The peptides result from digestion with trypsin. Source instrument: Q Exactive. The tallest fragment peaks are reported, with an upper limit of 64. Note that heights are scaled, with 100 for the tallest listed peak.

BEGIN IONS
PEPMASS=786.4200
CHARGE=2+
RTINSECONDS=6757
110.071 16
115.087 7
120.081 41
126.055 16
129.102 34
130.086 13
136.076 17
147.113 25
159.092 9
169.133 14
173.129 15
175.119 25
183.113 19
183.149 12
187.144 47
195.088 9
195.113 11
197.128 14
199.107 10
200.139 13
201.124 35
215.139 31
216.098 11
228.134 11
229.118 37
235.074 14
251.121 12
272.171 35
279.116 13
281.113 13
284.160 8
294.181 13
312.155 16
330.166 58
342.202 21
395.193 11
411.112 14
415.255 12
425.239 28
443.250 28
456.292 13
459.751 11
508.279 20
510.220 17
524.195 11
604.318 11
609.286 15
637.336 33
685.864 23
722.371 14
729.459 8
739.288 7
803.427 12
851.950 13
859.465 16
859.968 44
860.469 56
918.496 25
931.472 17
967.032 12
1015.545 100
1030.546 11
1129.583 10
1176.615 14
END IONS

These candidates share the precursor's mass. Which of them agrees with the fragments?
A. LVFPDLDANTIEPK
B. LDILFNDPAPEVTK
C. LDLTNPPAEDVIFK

Candidate C: LDLTNPPAEDVIFK. Looking at matched b and y ions, we get 1 for A, 3 for B and 10 for C.

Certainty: almost certain, 99%
Assignments: 147.113: y1; 294.181: y2; 918.496: y8; 459.751: y8++; 1015.545: y9; 508.279: y9++; 1129.583: y10; 229.118: b2; 342.202: b3; 443.250: b4; 129.102: y1-H2O; 130.086: y1-NH3; 803.427: y7-H2O; 425.239: b4-H2O; 201.124: a2; 415.255: a4; 312.155: internal DLT-H2O; 330.166: internal DLT; 395.193: internal PPAE; 510.220: internal PPAED; 609.286: internal PPAEDV; 120.081: F immonium